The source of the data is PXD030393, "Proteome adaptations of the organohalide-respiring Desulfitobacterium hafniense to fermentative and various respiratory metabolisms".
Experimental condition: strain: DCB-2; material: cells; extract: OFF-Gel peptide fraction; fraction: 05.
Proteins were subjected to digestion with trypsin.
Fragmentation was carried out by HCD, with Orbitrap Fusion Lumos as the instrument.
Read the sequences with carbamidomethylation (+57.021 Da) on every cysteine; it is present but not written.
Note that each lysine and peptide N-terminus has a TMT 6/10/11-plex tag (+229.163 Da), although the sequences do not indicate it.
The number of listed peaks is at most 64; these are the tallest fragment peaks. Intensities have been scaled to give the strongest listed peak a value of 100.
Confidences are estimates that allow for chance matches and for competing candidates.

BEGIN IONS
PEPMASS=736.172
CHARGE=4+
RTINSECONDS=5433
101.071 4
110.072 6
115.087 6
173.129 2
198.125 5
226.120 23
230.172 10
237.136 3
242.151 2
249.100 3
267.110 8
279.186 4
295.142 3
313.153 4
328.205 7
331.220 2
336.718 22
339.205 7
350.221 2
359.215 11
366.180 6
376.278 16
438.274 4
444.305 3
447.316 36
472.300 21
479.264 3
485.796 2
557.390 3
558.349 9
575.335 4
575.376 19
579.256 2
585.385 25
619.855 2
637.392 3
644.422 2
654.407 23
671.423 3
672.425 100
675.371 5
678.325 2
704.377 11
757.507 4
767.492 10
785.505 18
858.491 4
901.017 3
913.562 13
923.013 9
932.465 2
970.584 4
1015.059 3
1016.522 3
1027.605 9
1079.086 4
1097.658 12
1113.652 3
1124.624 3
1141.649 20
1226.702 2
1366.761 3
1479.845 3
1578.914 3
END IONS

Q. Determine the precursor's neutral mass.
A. 2940.659 Da, which is the difference m/z − 1.00728 multiplied by 4.

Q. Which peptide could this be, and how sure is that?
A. ELISIQGGNPQIVHEPSQLPQAK
Match confidence: near certain, 99%

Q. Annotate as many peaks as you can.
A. imm. Q = 101.071, imm. H = 110.072, internal PQ-CO = 198.125, internal PQ = 226.120, cleaved tag = 230.172, internal VH = 237.136, internal IQ = 242.151, internal HE-H2O = 249.100, internal HE = 267.110, internal PSQ-H2O = 295.142, internal PSQ = 313.153, y(4)-NH3(2+) = 328.205, a(1) = 331.220, y(4)(2+) = 336.718, internal PQI = 339.205, internal IVH = 350.221, b(1) = 359.215, internal VHE = 366.180, y(1) = 376.278, internal PQIV = 438.274, a(2) = 444.305, y(2) = 447.316, b(2) = 472.300, internal IVHE = 479.264, a(3) = 557.390, y(3)-NH3 = 558.349, internal PQIVH = 575.335, y(3) = 575.376, b(3) = 585.385, b(4)-H2O = 654.407, internal PQIVHE = 704.377, a(5) = 757.507, b(5)-H2O = 767.492, b(5) = 785.505, b(14)(2+) = 858.491, y(14)(2+) = 901.017, b(6) = 913.562, b(15)(2+) = 923.013, b(7) = 970.584, b(17)(2+) = 1015.059, b(8) = 1027.605, b(18)(2+) = 1079.086, y(8) = 1097.658, a(9) = 1113.652, b(9)-NH3 = 1124.624, b(9) = 1141.649, y(9) = 1226.702, b(11) = 1366.761, b(12) = 1479.845, b(13) = 1578.914

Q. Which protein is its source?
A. Pyrimidine-nucleoside phosphorylase (Dhaf_3447, B8FPN3), residues 311 to 333.